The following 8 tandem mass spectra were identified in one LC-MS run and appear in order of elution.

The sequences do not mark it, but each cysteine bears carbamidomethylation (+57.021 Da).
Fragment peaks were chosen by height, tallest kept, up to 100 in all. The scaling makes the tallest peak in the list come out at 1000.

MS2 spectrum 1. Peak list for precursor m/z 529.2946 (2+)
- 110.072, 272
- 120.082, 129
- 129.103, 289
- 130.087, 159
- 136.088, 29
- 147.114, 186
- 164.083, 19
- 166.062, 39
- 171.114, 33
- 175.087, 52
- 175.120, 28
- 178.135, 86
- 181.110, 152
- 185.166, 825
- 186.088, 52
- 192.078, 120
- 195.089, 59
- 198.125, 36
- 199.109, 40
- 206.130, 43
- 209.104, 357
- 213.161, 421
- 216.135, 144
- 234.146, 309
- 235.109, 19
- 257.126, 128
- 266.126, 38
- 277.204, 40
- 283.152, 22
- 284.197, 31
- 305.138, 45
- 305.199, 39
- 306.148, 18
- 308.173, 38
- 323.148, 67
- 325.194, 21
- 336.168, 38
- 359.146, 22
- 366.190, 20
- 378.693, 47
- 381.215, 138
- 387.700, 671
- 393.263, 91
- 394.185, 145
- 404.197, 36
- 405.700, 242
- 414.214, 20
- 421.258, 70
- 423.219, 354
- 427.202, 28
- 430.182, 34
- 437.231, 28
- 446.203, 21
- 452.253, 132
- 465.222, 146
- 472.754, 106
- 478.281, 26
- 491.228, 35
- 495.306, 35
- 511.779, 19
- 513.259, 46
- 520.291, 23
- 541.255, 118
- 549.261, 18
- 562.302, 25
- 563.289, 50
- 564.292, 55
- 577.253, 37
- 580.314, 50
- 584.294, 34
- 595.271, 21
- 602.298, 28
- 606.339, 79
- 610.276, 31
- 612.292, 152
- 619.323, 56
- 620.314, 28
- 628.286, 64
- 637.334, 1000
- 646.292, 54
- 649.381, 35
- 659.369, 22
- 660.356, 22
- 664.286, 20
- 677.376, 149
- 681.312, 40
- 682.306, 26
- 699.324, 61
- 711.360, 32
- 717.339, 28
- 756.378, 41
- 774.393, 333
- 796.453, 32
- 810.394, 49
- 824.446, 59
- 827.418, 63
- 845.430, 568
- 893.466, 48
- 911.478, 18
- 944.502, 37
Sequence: LVAHGQAFSK
Confidence: 99%
Bonds covered: 9 of 9
Peak labels:
- y1, 147.114
- y2, 234.146
- y3, 381.215
- y4, 452.253
- y5, 580.314
- y6, 637.334
- y7, 774.393
- y7 2+, 387.700
- y8, 845.430
- y8 2+, 423.219
- y9, 944.502
- y9 2+, 472.754
- b2, 213.161
- b3, 284.197
- b4, 421.258
- b5, 478.281
- b6, 606.339
- b7, 677.376
- b8, 824.446
- b9, 911.478
- y1-H2O, 129.103
- y1-NH3, 130.087
- y2-H2O, 216.135
- y5-H2O, 562.302
- y5-NH3, 563.289
- y6-H2O, 619.323
- y7-H2O, 756.378
- y7-H2O 2+, 378.693
- y8-H2O, 827.418
- y8-H2O 2+, 414.214
- b7-H2O, 659.369
- b7-NH3, 660.356
- b9-H2O, 893.466
- a2, 185.166
- a4, 393.263
- a7, 649.381
- a8, 796.453
- prec-H2O 2+, 520.291
- internal VA, 171.114
- internal AH-CO, 181.110
- internal GQ, 186.088
- internal HG, 195.089
- internal AH, 209.104
- internal FS, 235.109
- internal GQA, 257.126
- internal AHG, 266.126
- internal AFS, 306.148
- internal VAH, 308.173
- internal HGQ, 323.148
- internal AHGQ, 394.185
- internal GQAF, 404.197
- imm H, 110.072
- imm F, 120.082

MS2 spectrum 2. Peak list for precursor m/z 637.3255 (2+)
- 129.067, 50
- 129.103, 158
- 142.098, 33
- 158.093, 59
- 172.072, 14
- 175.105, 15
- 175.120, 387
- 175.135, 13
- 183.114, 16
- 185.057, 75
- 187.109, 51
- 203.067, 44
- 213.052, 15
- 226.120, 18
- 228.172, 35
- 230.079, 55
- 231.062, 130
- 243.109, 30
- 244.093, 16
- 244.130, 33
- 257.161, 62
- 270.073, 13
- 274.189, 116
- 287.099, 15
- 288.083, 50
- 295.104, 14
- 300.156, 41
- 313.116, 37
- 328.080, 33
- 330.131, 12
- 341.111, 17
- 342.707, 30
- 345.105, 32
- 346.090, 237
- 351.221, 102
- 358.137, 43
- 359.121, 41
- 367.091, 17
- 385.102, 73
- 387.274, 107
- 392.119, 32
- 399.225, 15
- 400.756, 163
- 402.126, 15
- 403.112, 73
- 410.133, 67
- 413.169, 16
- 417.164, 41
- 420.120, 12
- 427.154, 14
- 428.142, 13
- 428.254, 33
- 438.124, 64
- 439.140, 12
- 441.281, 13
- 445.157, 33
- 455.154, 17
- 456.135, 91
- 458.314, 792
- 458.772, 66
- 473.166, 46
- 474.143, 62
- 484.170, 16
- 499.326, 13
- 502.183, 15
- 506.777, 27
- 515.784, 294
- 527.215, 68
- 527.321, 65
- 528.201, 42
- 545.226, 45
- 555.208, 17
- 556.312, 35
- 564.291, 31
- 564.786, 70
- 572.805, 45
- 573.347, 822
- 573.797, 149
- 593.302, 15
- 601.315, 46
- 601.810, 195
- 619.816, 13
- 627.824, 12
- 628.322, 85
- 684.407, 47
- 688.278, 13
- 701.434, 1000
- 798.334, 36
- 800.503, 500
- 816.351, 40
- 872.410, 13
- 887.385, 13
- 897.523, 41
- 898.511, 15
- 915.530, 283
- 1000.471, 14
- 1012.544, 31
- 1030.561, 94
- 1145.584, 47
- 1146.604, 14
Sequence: AGN(deam)DDVKDAIVR
Confidence: 99%
Bonds covered: 10 of 11
Peak labels:
- y1, 175.120
- y2, 274.189
- y3, 387.274
- y4, 458.314
- y6, 701.434
- y6 2+, 351.221
- y7, 800.503
- y7 2+, 400.756
- y8, 915.530
- y9, 1030.561
- y9 2+, 515.784
- y10, 1145.584
- y11 2+, 601.810
- b2, 129.067
- b3, 244.093
- b4, 359.121
- b5, 474.143
- b8, 816.351
- b9, 887.385
- b10, 1000.471
- y1-NH3, 158.093
- y2-NH3, 257.161
- y4-NH3, 441.281
- y5-NH3, 556.312
- y6-NH3, 684.407
- y6-NH3 2+, 342.707
- y8-H2O, 897.523
- y8-NH3, 898.511
- y9-H2O, 1012.544
- y9-H2O 2+, 506.777
- y10-H2O 2+, 564.291
- y10-NH3 2+, 564.786
- b4-H2O, 341.111
- b5-H2O, 456.135
- b6-H2O, 555.208
- b8-H2O, 798.334
- prec-H2O 2+, 628.322
- internal N(deam)D-CO, 203.067
- internal VK, 228.172
- internal N(deam)D, 231.062
- internal KD, 244.130
- internal GN(deam)D, 288.083
- internal DAI, 300.156
- internal DDV, 330.131
- internal N(deam)DD, 346.090
- internal DAIV, 399.225
- internal GN(deam)DD, 403.112
- internal KDAI, 428.254
- internal N(deam)DDV, 445.157

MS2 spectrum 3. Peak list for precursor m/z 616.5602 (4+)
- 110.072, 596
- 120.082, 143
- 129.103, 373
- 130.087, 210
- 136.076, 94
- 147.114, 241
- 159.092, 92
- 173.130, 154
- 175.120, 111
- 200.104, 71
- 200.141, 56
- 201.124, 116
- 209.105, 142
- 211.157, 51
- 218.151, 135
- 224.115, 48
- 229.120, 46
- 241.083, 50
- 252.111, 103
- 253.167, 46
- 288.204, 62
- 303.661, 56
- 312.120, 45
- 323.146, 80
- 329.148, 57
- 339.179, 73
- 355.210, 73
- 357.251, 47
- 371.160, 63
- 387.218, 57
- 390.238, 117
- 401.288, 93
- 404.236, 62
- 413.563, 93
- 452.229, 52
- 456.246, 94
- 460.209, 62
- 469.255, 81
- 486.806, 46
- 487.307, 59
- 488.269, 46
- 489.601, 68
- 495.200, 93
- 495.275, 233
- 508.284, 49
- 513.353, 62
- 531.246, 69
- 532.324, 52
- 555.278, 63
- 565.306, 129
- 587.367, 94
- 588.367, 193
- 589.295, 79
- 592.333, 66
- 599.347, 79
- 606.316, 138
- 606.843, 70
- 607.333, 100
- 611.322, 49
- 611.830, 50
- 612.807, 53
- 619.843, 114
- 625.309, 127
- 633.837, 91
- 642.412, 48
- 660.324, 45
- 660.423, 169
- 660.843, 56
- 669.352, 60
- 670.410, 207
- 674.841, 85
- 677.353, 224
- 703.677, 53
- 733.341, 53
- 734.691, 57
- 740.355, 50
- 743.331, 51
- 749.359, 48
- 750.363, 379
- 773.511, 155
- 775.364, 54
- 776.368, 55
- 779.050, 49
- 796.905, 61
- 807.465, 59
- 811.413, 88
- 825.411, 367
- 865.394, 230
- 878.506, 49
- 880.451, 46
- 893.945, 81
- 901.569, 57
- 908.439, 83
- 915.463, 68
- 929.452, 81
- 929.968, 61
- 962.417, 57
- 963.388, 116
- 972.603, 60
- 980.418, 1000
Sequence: RVMTFDDDIRVPFGHAHNHAK
Confidence: 99%
Bonds covered: 15 of 20
Peak labels:
- y1, 147.114
- y2, 218.151
- y3, 355.210
- y4, 469.255
- y5, 606.316
- y5 2+, 303.661
- y6, 677.353
- y6 2+, 339.179
- y13 3+, 495.275
- b3, 387.218
- b4, 488.269
- b6, 750.363
- b7, 865.394
- b8, 980.418
- b10 2+, 625.309
- b11 2+, 674.841
- b13 2+, 796.905
- b14 2+, 825.411
- b15 2+, 893.945
- b16 2+, 929.452
- b18 3+, 703.677
- b19 3+, 749.359
- y1-H2O, 129.103
- y1-NH3, 130.087
- y2-H2O, 200.141
- y2-NH3, 201.124
- y4-NH3, 452.229
- y5-NH3, 589.295
- y6-NH3, 660.324
- b6-NH3, 733.341
- b8-H2O, 962.417
- b8-NH3, 963.388
- internal HA, 209.105
- internal HN-CO, 224.115
- internal DI, 229.120
- internal HN, 252.111
- internal AHN, 323.146
- internal HAHN, 460.209
- imm H, 110.072
- imm F, 120.082

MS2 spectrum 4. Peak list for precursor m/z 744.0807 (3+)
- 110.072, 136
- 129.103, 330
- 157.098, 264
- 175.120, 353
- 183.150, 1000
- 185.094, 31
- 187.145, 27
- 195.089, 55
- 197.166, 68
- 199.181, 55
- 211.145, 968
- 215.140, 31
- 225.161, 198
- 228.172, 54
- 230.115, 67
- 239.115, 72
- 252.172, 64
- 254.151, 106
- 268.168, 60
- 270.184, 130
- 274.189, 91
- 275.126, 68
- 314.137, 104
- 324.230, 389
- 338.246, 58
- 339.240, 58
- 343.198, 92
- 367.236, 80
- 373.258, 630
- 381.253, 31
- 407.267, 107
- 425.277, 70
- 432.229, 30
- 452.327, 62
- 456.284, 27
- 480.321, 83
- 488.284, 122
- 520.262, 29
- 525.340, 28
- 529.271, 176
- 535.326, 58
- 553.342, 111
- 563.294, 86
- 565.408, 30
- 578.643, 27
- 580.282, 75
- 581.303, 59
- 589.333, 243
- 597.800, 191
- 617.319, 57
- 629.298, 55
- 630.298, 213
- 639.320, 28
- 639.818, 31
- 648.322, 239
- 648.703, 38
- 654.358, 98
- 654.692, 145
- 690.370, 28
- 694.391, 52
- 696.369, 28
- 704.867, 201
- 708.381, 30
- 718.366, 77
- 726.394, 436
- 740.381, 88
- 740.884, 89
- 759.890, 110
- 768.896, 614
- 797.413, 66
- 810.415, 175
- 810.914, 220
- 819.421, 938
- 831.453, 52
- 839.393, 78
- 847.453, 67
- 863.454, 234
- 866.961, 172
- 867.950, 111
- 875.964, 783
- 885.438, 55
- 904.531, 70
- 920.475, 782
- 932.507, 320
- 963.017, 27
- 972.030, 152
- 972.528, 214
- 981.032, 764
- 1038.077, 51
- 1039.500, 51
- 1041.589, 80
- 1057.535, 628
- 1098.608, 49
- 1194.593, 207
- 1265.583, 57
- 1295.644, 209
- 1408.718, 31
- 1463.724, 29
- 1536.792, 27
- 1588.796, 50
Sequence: GVLPLLTGAITHHGHHTDVVR
Confidence: 99%
Bonds covered: 19 of 20
Peak labels:
- y1, 175.120
- y2, 274.189
- y3, 373.258
- y4, 488.284
- y5, 589.333
- y6, 726.394
- y7, 863.454
- y7 2+, 432.229
- y8, 920.475
- y9, 1057.535
- y9 2+, 529.271
- y10, 1194.593
- y10 2+, 597.800
- y11, 1295.644
- y11 2+, 648.322
- y12, 1408.718
- y12 2+, 704.867
- y13 2+, 740.381
- y14, 1536.792
- y14 2+, 768.896
- y15 2+, 819.421
- y16 2+, 875.964
- y17 2+, 932.507
- y18 2+, 981.032
- y18 3+, 654.358
- b2, 157.098
- b3, 270.184
- b4, 367.236
- b5, 480.321
- y6-H2O, 708.381
- y9-H2O 2+, 520.262
- y11-H2O 2+, 639.320
- y14-H2O 2+, 759.890
- y15-H2O 2+, 810.415
- y15-NH3 2+, 810.914
- y16-H2O 2+, 866.961
- y18-H2O 2+, 972.030
- b3-H2O, 252.172
- a2, 129.103
- a4, 339.240
- a5, 452.327
- internal LP-CO, 183.150
- internal LT-CO, 187.145
- internal HG, 195.089
- internal LP, 211.145
- internal LT, 215.140
- internal TGA, 230.115
- internal TH, 239.115
- internal HH, 275.126
- internal LPL, 324.230
- internal LTGA, 343.198
- internal PLLT, 425.277
- imm H, 110.072
- y11-H2O 2+ M+1, 639.818
- y18 3+ M+1, 654.692
- y13 2+ M+1, 740.884
- y18-H2O 2+ M+1, 972.528

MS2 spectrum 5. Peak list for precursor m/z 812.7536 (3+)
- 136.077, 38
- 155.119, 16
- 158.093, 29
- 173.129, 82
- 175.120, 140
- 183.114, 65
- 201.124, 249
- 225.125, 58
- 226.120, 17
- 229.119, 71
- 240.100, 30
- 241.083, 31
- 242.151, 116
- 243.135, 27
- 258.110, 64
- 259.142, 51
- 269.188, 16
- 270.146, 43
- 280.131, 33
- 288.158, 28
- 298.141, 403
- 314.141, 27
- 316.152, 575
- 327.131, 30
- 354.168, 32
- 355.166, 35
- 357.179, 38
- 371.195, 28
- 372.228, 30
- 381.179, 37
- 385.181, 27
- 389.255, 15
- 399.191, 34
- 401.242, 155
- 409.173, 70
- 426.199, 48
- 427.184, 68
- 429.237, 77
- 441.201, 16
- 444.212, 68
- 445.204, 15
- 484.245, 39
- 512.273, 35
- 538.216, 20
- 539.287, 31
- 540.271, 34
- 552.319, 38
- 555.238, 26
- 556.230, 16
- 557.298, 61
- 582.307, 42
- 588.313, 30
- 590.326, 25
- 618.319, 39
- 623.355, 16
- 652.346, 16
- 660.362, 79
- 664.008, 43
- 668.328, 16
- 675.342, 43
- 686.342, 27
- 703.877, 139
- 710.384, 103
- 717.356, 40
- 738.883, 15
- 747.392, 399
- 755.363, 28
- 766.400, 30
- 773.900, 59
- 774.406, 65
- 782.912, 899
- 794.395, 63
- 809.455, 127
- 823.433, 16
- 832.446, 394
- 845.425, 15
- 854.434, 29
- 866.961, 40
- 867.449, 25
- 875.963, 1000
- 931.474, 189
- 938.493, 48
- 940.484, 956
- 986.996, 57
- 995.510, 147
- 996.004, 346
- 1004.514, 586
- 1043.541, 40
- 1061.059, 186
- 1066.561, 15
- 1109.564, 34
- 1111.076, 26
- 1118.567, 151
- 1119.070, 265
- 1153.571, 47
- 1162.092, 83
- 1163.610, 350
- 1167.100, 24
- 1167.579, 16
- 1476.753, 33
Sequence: LSDLQESVASSRPQEVSAYLTR
Confidence: 99%
Bonds covered: 20 of 21
Peak labels:
- y1, 175.120
- y3, 389.255
- y4, 552.319
- y5, 623.355
- y6, 710.384
- y7, 809.455
- y8, 938.493
- y9, 1066.561
- y10, 1163.610
- y10 2+, 582.307
- y11 2+, 660.362
- y12 2+, 703.877
- y13 2+, 747.392
- y14 2+, 782.912
- y15 2+, 832.446
- y16 2+, 875.963
- y17 2+, 940.484
- y18 2+, 1004.514
- y19 2+, 1061.059
- y20 2+, 1118.567
- y21 2+, 1162.092
- b2, 201.124
- b3, 316.152
- b4, 429.237
- b5, 557.298
- b6, 686.342
- y1-NH3, 158.093
- y2-NH3, 259.142
- y3-NH3, 372.228
- y13-NH3, 1476.753
- y13-NH3 2+, 738.883
- y14-H2O 2+, 773.900
- y14-NH3 2+, 774.406
- y15-H2O 2+, 823.433
- y16-H2O 2+, 866.961
- y16-NH3 2+, 867.449
- y17-H2O 2+, 931.474
- y18-H2O 2+, 995.510
- y18-NH3 2+, 996.004
- y20-H2O 2+, 1109.564
- y21-NH3 2+, 1153.571
- b2-H2O, 183.114
- b3-H2O, 298.141
- b5-H2O, 539.287
- b5-NH3, 540.271
- b6-H2O, 668.328
- b7-H2O, 755.363
- b8-H2O, 854.434
- a2, 173.129
- a3, 288.158
- a4, 401.242
- internal PQ, 226.120
- internal DL, 229.119
- internal QE-H2O, 240.100
- internal LQ, 242.151
- internal QE, 258.110
- internal PQE, 355.166
- internal DLQ, 357.179
- internal LQE, 371.195
- internal SDLQ, 444.212
- imm Y, 136.077
- y20 2+ M+1, 1119.070

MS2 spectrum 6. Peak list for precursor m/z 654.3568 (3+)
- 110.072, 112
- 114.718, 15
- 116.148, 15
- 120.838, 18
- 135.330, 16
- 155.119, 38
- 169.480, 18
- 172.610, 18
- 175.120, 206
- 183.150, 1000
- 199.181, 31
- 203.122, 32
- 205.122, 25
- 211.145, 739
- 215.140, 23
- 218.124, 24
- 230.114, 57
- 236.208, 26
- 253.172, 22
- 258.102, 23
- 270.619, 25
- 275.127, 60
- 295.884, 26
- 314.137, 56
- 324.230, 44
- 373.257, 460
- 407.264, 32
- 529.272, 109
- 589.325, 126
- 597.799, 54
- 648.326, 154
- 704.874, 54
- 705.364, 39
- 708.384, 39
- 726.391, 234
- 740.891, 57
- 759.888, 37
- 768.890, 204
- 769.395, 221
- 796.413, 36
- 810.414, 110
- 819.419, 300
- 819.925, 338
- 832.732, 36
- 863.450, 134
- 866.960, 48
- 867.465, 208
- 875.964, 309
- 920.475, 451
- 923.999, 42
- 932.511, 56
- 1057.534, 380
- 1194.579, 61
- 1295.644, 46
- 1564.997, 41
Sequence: PLLTGAITHHGHHTDVVR
Confidence: 99%
Bonds covered: 13 of 17
Peak labels:
- y1, 175.120
- y3, 373.257
- y6, 726.391
- y7, 863.450
- y8, 920.475
- y9, 1057.534
- y9 2+, 529.272
- y10 2+, 597.799
- y11, 1295.644
- y11 2+, 648.326
- y12 2+, 704.874
- y14 2+, 768.890
- y15 2+, 819.419
- y16 2+, 875.964
- y17 2+, 932.511
- b2, 211.145
- b3, 324.230
- y6-H2O, 708.384
- y14-H2O 2+, 759.888
- y15-H2O 2+, 810.414
- y16-H2O 2+, 866.960
- y17-NH3 2+, 923.999
- b4-H2O, 407.264
- a2, 183.150
- internal LT, 215.140
- internal TGA, 230.114
- internal HH, 275.127
- imm H, 110.072
- y14 2+ M+1, 769.395
- y15 2+ M+1, 819.925

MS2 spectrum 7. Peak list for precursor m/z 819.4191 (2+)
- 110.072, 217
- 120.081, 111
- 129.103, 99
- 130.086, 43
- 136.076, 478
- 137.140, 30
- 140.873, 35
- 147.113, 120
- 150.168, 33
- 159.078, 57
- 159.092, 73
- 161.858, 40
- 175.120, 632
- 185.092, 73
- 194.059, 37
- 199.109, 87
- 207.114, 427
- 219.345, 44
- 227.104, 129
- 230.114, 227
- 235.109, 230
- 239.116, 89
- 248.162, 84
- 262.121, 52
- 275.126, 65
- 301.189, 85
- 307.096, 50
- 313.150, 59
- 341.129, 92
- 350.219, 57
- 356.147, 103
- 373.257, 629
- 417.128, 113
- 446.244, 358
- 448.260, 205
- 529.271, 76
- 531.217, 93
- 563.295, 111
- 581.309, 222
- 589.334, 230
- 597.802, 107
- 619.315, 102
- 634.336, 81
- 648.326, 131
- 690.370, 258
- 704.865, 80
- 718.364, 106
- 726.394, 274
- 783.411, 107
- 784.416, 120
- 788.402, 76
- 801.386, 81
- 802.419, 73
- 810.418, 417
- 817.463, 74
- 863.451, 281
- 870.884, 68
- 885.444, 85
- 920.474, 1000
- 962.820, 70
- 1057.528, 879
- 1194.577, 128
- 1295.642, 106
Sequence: TGAITHHGHHTDVVR
Confidence: 99%
Bonds covered: 11 of 14
Peak labels:
- y1, 175.120
- y3, 373.257
- y5, 589.334
- y6, 726.394
- y7, 863.451
- y8, 920.474
- y9, 1057.528
- y9 2+, 529.271
- y10 2+, 597.802
- y11, 1295.642
- y11 2+, 648.326
- y12 2+, 704.865
- b2, 159.078
- b3, 230.114
- b6, 581.309
- b7, 718.364
- b6-H2O, 563.295
- a7, 690.370
- prec-H2O 2+, 810.418
- internal TH, 239.116
- internal HH, 275.126
- imm H, 110.072

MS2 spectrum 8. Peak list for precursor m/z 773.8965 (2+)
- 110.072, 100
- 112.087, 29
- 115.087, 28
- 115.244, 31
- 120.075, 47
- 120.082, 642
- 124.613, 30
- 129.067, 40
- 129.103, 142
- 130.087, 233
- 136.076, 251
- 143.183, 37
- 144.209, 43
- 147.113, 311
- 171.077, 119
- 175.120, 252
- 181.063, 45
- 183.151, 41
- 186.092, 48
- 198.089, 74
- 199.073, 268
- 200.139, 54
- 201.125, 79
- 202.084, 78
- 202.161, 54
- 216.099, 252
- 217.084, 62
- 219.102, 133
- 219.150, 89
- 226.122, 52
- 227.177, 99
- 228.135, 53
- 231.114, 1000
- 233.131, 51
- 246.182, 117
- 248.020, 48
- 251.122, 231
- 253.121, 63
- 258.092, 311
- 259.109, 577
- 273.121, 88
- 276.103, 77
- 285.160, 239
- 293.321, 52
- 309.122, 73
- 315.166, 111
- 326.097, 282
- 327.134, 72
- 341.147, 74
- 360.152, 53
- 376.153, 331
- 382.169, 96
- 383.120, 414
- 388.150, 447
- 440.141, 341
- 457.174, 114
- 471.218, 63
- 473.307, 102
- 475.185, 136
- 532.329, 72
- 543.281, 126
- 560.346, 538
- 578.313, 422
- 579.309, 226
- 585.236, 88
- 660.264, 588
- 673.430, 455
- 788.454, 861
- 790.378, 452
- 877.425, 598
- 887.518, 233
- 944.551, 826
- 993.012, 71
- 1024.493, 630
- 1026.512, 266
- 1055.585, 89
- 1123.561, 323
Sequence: (pyro)-QFESQGVDLSNIVK
Confidence: 99%
Bonds covered: 11 of 13
Peak labels:
- y1, 147.113
- y2, 246.182
- y4, 473.307
- y5, 560.346
- y6, 673.430
- y7, 788.454
- y8, 887.518
- y9, 944.551
- b2, 259.109
- b3, 388.150
- b4, 475.185
- b6, 660.264
- y1-H2O, 129.103
- y1-NH3, 130.087
- y10-NH3, 1055.585
- b4-H2O, 457.174
- b5-H2O, 585.236
- a2, 231.114
- a3, 360.152
- internal SQ-H2O, 198.089
- internal ES-H2O, 199.073
- internal NI-CO, 200.139
- internal LS, 201.125
- internal SN, 202.084
- internal SQ, 216.099
- internal ES, 217.084
- internal NI, 228.135
- internal SQG, 273.121
- internal LSN, 315.166
- imm F, 120.082

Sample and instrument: The origin of the sample is Homo sapiens. Fragmentation method: HCD.